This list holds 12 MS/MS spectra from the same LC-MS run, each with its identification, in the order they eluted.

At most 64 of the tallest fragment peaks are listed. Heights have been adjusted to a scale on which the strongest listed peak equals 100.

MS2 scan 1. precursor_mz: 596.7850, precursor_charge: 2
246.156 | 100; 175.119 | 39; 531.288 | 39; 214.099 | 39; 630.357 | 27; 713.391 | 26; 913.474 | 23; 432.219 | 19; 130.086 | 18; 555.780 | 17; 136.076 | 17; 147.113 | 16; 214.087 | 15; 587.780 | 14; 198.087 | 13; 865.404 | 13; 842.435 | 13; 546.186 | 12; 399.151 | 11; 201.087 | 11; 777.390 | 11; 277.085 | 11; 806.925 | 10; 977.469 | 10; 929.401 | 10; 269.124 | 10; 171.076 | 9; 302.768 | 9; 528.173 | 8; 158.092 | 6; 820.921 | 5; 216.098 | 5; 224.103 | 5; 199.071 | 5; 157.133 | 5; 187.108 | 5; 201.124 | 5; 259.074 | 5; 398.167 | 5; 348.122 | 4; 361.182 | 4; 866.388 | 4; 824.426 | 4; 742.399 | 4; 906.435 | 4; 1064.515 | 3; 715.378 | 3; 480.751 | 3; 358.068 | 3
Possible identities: {"QSAEM[+15.9949]VVADAR": "99%"}
Fragment matches:
mz,ion
246.156,y2
175.119,y1
531.288,y5
630.357,y6
713.391,y7-CH4SO
913.474,y9-CH4SO
432.219,y4
587.780,precursor-H2O²⁺
198.087,b2-H2O
842.435,y8-CH4SO
546.186,b5-NH3
399.151,b4-NH3
201.087,AE internal
777.390,y7
277.085,EM[+15.9949] internal
977.469,y9
929.401,b9-H2O
269.124,b3-H2O
158.092,y1-NH3
216.098,b2
199.071,b2-NH3
259.074,EM[+15.9949]-H2O internal
398.167,b4-H2O
348.122,AEM[+15.9949] internal
361.182,y3
906.435,y8

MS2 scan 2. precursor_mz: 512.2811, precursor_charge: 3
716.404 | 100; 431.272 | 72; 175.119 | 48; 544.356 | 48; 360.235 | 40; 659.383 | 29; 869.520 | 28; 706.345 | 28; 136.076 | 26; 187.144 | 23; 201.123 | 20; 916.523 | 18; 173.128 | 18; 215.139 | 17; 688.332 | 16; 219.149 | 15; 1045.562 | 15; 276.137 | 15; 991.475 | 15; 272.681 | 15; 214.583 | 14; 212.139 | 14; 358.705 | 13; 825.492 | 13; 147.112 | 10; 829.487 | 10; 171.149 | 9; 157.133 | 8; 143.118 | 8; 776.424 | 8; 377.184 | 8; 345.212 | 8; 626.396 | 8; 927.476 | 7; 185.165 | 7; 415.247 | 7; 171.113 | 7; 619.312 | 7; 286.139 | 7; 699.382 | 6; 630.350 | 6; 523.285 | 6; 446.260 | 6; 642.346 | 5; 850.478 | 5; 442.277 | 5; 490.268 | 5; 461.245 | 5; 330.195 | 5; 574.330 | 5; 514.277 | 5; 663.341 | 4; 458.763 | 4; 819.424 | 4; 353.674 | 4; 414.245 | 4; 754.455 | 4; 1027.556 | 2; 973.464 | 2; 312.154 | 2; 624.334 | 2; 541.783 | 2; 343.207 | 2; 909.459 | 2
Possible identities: {"M[+15.9949]KTIESLGDLAGKR": "99%"}
Fragment matches:
mz,ion
716.404,y7
431.272,y4
175.119,y1
544.356,y5
360.235,y3
659.383,y6
706.345,b6
187.144,TI-CO internal
201.123,SL internal
916.523,y9
173.128,SL-CO internal
215.139,TI internal
688.332,b6-H2O
1045.562,y10
276.137,b2
991.475,b9
272.681,y5²⁺
212.139,b2-CH4SO
358.705,y7²⁺
829.487,y8
143.118,LG-CO internal
377.184,b3
927.476,b9-CH4SO
415.247,y8²⁺
171.113,LG internal
619.312,b5
286.139,LGD internal
699.382,y7-NH3
630.350,y12²⁺
523.285,y10²⁺
642.346,b6-CH4SO
490.268,b4
330.195,y6²⁺
514.277,y10-H2O²⁺
458.763,y9²⁺
819.424,b7
353.674,b6²⁺
414.245,y4-NH3
1027.556,y10-H2O
973.464,b9-H2O
343.207,y3-NH3

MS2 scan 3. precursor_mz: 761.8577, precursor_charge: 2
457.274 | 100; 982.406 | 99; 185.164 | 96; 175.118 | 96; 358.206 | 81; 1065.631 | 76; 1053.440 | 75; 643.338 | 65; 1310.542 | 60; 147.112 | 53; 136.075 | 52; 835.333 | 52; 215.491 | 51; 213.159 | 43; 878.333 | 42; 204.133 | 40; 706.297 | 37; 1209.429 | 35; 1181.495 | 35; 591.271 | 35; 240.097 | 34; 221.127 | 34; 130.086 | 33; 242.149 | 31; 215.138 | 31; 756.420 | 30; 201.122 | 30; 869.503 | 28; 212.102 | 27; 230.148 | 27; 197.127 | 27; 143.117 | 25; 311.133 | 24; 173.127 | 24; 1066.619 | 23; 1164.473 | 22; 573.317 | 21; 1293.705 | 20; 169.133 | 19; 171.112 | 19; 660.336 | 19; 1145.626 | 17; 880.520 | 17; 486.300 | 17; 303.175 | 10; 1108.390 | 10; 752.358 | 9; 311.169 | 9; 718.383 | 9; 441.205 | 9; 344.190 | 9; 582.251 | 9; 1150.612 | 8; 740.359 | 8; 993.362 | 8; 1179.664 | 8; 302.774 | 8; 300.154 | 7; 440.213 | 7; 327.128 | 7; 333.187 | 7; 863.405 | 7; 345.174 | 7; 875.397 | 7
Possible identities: {"VIEQAFEDEEASR": "99%"}
Fragment matches:
mz,ion
982.406,y8
185.164,a2
175.118,y1
1053.440,y9
1310.542,y11
835.333,y7
213.159,b2
706.297,y6
1181.495,y10
591.271,y5
1164.473,y10-NH3
582.251,y10-H2O²⁺
333.187,y3

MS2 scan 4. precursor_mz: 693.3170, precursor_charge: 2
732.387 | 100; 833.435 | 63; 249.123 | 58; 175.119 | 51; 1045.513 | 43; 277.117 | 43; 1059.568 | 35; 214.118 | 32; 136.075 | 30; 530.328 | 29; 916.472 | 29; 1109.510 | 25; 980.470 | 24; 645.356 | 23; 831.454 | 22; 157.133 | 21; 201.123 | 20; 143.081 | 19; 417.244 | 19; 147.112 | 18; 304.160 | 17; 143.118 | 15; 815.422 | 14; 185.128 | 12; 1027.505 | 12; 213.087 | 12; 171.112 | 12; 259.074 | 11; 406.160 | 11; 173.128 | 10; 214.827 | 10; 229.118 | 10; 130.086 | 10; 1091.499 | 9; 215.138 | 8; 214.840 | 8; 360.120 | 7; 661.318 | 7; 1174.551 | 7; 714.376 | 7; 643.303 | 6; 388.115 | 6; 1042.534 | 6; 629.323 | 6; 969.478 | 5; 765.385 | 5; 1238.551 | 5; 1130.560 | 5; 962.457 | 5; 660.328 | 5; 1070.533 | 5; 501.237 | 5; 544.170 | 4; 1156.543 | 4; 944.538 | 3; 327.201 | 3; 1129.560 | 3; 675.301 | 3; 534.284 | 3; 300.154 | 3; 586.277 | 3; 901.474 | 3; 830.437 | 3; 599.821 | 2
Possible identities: {"FEEM[+15.9949]TSDLLER": "99%"}
Fragment matches:
mz,ion
732.387,y6
833.435,y7
249.123,a2
175.119,y1
1045.513,y9-CH4SO
277.117,b2
530.328,y4
916.472,y8-CH4SO
1109.510,y9
980.470,y8
645.356,y5
201.123,DL-CO internal
417.244,y3
304.160,y2
815.422,y7-H2O
406.160,b3
229.118,DL internal
1091.499,y9-H2O
661.318,precursor-CH4SO²⁺
1174.551,y10-CH4SO
714.376,y6-H2O
1238.551,y10
962.457,y8-H2O

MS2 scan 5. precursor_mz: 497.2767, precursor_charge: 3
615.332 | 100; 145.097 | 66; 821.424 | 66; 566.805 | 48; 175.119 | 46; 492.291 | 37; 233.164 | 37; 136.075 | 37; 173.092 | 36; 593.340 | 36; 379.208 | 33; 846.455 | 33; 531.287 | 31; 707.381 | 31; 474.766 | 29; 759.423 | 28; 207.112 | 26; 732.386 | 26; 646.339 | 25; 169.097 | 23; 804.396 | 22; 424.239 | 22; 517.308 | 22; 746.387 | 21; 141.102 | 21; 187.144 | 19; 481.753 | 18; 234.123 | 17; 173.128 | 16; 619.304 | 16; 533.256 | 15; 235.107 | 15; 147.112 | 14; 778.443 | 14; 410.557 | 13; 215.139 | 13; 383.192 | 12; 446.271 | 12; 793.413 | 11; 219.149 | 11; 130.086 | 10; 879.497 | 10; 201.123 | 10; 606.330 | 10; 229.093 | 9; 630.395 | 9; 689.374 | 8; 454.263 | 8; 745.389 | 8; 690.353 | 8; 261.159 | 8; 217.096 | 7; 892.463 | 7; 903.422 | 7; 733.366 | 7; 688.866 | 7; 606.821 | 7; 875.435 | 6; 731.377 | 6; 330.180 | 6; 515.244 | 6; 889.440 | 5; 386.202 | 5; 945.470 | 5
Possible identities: {"IFPAVDVAASSTRR": "99%"}
Fragment matches:
mz,ion
615.332,y12²⁺
566.805,y11²⁺
175.119,y1
233.164,a2
531.287,y10²⁺
424.239,y8²⁺
481.753,y9²⁺
410.557,y12³⁺
383.192,PAVD internal
606.330,y5
261.159,b2
688.866,y13²⁺
606.821,y12-NH3²⁺
731.377,y7-NH3
330.180,y6-H2O²⁺
945.470,y9-NH3

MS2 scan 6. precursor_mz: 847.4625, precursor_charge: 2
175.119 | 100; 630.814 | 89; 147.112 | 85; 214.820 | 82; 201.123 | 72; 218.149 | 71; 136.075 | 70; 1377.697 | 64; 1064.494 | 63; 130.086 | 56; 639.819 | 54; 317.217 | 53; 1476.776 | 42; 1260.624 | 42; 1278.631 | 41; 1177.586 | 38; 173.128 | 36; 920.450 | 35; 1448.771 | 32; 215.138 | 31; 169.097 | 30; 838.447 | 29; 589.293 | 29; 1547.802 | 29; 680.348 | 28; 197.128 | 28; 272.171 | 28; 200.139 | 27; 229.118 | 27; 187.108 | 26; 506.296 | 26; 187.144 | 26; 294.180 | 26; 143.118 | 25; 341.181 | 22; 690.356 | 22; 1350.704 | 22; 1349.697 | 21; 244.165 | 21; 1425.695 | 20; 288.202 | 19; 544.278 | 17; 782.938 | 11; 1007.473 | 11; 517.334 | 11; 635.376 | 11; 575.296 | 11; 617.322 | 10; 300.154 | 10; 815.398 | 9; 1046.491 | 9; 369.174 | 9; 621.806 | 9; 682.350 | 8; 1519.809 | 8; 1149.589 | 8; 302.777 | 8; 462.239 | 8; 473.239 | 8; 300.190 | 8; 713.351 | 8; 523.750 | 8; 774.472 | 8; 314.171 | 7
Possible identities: {"ERGFTVTESGITVVAK": "99%"}
Fragment matches:
mz,ion
630.814,b12-H2O²⁺
147.112,y1
201.123,y2-NH3
218.149,y2
1377.697,b13
1064.494,b10
130.086,y1-NH3
639.819,b12²⁺
317.217,y3
1476.776,b14
1260.624,b12-H2O
1278.631,b12
1177.586,b11
920.450,b8
1448.771,a14
215.138,IT internal
838.447,precursor-H2O²⁺
589.293,b11²⁺
1547.802,b15
680.348,b13-H2O²⁺
197.128,IT-H2O internal
200.139,y2-H2O
187.144,IT-CO internal
690.356,b6
1350.704,a13 M+1
1349.697,a13
782.938,y15²⁺
1007.473,b9
517.334,y5
1046.491,b10-H2O
1519.809,a15
1149.589,a11
300.190,y3-NH3
523.750,b10-H2O²⁺
774.472,y8

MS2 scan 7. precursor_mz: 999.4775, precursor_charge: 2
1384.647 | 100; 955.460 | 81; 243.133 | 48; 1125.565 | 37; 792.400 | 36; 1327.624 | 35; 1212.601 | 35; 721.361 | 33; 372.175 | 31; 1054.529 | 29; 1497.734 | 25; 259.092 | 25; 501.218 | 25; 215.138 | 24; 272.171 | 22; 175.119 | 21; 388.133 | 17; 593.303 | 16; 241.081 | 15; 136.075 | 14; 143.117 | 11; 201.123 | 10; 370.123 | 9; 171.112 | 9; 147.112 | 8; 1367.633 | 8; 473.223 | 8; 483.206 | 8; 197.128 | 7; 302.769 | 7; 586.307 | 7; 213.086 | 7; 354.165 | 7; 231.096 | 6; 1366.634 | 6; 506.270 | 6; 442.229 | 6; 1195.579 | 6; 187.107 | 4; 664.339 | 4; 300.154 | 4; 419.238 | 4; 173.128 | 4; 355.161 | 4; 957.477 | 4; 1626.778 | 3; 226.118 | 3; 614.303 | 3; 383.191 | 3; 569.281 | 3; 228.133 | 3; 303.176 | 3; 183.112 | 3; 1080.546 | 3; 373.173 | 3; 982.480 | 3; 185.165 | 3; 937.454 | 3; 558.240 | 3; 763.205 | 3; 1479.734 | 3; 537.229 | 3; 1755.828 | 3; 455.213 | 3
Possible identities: {"IEEELGDSAVYAGASSFPR": "99%"}
Fragment matches:
mz,ion
1384.647,y14
955.460,y9
243.133,b2
1125.565,y11
792.400,y8
1327.624,y13
1212.601,y12
721.361,y7
372.175,b3
1054.529,y10
1497.734,y15
259.092,EE internal
501.218,b4
215.138,a2
272.171,y2
175.119,y1
388.133,EEE internal
593.303,y5
241.081,EE-H2O internal
136.075,immonium Y
143.117,LG-CO internal
370.123,EEE-H2O internal
171.112,LG internal
1367.633,y14-H2O M+1
473.223,a4
483.206,b4-H2O
586.307,a5
354.165,b3-H2O
231.096,EE-CO internal
1366.634,y14-H2O
506.270,y4
1195.579,y12-NH3
664.339,y6
300.154,ELG internal
419.238,y3
1626.778,y16
614.303,b5
373.173,LGDS internal
937.454,y9-H2O
1755.828,y17

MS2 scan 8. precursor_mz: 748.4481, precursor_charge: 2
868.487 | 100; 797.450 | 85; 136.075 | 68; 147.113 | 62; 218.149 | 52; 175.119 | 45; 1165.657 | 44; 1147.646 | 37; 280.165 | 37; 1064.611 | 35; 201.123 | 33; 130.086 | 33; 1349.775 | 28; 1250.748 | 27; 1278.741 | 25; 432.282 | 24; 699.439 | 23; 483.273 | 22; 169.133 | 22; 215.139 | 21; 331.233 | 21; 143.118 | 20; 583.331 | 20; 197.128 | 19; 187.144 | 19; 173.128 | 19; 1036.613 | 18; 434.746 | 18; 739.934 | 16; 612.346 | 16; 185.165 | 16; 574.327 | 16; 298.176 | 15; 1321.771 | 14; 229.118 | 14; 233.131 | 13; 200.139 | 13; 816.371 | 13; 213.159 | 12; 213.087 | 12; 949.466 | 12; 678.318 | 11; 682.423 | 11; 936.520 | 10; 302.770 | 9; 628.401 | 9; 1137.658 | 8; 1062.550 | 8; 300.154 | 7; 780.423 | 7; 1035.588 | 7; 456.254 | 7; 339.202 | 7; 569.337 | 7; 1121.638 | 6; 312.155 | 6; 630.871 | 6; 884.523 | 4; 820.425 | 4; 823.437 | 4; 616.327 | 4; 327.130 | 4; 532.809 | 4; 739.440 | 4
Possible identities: {"RLGELIDAPVTLAK": "99%"}
Fragment matches:
mz,ion
868.487,b8
797.450,b7
147.113,y1
218.149,y2
1165.657,b11
1147.646,b11-H2O
280.165,PVT-H2O internal
1064.611,b10
201.123,y2-NH3
130.086,y1-NH3
1349.775,b13
1250.748,a12
1278.741,b12
432.282,y4
699.439,y7
483.273,b9²⁺
169.133,PV-CO internal
215.139,TL internal
331.233,y3
583.331,b11²⁺
197.128,PV internal
187.144,TL-CO internal
1036.613,a10
434.746,b8²⁺
739.934,precursor-NH3²⁺
574.327,b11-H2O²⁺
298.176,PVT internal
1321.771,y13-H2O
229.118,ID internal
200.139,y2-H2O
682.423,b6
628.401,y6
1137.658,a11
300.154,LGE internal
780.423,b7-NH3
456.254,b4
569.337,b5
630.871,b12-H2O²⁺
532.809,b10²⁺
739.440,precursor-H2O²⁺

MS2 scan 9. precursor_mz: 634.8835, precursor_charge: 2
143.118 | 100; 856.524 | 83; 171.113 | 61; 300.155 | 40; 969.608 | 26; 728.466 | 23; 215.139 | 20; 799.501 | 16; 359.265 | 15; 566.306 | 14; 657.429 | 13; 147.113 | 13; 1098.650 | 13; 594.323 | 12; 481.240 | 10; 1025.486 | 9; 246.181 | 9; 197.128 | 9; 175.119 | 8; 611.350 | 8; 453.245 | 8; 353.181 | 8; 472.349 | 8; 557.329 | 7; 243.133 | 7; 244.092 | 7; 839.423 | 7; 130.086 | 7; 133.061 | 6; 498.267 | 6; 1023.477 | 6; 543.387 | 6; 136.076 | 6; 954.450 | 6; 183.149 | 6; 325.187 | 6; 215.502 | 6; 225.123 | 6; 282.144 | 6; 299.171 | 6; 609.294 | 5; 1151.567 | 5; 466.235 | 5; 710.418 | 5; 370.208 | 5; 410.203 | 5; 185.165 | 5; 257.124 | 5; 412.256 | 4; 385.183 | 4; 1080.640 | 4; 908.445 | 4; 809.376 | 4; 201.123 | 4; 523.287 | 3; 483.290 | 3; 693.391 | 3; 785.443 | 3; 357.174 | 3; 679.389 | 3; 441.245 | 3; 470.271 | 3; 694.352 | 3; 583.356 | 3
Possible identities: {"GIELGAANALLVK": "99%"}
Fragment matches:
mz,ion
143.118,a2
856.524,y9
171.113,b2
300.155,b3
969.608,y10
728.466,y7
215.139,IE-CO internal
799.501,y8
359.265,y3
657.429,y6
147.113,y1
1098.650,y11
594.323,b7-H2O
246.181,y2
472.349,y4
243.133,IE internal
130.086,y1-NH3
543.387,y5
225.123,IE-H2O internal
282.144,b3-H2O
299.171,NAL internal
370.208,ANAL internal
257.124,AAN internal
412.256,NALL internal
1080.640,y11-H2O
523.287,b6-H2O

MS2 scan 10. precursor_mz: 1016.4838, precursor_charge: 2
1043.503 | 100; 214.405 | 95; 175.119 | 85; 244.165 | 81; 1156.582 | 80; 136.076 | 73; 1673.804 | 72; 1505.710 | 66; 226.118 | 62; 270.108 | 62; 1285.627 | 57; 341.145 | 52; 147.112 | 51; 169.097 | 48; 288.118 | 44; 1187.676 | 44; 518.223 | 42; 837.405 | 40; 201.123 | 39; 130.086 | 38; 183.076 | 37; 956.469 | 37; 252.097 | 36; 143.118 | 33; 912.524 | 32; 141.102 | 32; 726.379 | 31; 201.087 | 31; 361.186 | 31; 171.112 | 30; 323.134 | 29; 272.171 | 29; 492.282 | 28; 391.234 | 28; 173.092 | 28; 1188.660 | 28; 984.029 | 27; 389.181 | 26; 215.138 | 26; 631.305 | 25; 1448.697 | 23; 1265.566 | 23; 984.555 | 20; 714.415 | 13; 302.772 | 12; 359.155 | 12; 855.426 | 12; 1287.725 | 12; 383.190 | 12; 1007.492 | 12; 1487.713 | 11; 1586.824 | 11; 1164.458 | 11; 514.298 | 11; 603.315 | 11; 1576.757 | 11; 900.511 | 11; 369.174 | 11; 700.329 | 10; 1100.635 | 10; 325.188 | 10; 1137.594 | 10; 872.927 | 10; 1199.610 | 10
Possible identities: {"EASAPAGYELSTESFTFPK": "99%"}
Fragment matches:
mz,ion
1043.503,y9
244.165,y2
1156.582,y10
136.076,immonium Y
1673.804,y15
1505.710,y13
226.118,PAG internal
270.108,b3-H2O
1285.627,y11
341.145,b4-H2O
147.112,y1
169.097,AP internal
288.118,b3
518.223,PAGYE internal
837.405,y15²⁺
201.123,LS internal
130.086,y1-NH3
183.076,b2-H2O
956.469,y8
141.102,AP-CO internal
726.379,y6
201.087,b2
492.282,y4
391.234,y3
173.092,a2
389.181,PAGY internal
631.305,PAGYEL internal
1448.697,y12
359.155,b4
855.426,y7
1487.713,y13-H2O
1576.757,y14
872.927,y16²⁺

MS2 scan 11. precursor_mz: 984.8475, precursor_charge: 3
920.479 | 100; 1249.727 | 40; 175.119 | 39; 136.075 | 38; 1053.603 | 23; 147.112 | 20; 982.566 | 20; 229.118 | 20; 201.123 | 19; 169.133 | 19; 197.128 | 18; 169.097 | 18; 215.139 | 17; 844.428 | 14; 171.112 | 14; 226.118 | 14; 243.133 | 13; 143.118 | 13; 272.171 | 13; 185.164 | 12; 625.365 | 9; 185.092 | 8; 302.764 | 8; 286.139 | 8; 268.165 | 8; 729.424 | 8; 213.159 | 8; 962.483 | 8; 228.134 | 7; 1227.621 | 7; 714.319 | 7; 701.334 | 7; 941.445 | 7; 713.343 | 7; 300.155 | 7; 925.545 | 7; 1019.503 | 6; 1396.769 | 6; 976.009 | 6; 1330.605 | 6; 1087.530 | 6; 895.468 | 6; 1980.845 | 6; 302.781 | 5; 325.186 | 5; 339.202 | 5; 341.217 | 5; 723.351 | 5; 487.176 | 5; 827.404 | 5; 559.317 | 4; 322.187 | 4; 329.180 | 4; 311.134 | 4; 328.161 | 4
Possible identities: {"QQAQQFIDQGADIIM[+15.9949]PVAGPVGLGAAAAAK": "90%"}
Fragment matches:
mz,ion
1249.727,y15
1053.603,y13
147.112,y1
982.566,y12
201.123,y2-NH3
844.428,b7
226.118,AGP internal
625.365,y15²⁺
268.165,PVA internal
729.424,y9
228.134,VAG internal
714.319,b6-NH3
941.445,b8-H2O
300.155,ADI internal
925.545,y11
1396.769,y16
1330.605,b12
325.186,PVAG internal
827.404,b7-NH3
559.317,y7
311.134,b3-NH3
328.161,b3

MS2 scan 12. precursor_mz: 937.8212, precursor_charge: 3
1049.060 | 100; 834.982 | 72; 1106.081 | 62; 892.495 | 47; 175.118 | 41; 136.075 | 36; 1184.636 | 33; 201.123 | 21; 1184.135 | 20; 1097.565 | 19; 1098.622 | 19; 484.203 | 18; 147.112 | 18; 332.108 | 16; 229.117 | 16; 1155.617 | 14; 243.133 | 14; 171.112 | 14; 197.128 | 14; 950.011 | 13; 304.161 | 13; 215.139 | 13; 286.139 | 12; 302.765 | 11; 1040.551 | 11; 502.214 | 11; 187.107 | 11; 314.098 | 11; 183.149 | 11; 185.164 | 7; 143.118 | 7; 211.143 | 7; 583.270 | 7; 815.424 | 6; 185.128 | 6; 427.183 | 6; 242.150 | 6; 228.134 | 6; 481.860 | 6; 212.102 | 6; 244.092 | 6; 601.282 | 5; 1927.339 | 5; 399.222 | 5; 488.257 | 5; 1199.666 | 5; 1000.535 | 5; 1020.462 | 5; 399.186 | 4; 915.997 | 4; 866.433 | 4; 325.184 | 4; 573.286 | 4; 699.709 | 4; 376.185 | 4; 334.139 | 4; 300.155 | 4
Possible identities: {"ESDLGVNPTDDGTIIRVTLPALTEER": "90%"}
Fragment matches:
mz,ion
1049.060,y19²⁺
834.982,y15²⁺
1106.081,y20²⁺
892.495,y16²⁺
175.118,y1
1184.636,y22²⁺ M+1
201.123,VT internal
1184.135,y22²⁺
1097.565,y20-NH3²⁺
484.203,b5-H2O
332.108,b3
229.117,DL internal
1155.617,y21²⁺
171.112,LG internal
197.128,TI-H2O internal
950.011,y17²⁺
304.161,y2
215.139,TI internal
286.139,DLG internal
1040.551,y19-NH3²⁺
502.214,b5
314.098,b3-H2O
183.149,LP-CO internal
143.118,LG-CO internal
211.143,LP internal
583.270,b6-H2O
815.424,y7
185.128,AL internal
427.183,b4-H2O
212.102,NP internal
601.282,b6
1000.535,y18²⁺
573.286,a6

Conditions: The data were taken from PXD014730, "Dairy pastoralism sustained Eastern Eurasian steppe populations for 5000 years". Experimental condition: organism: Homo sapiens (ancient); material: dental calculus; extract: demineralized, SP3 protein extraction. Proteolysis: trypsin. MS instrument: Q Exactive.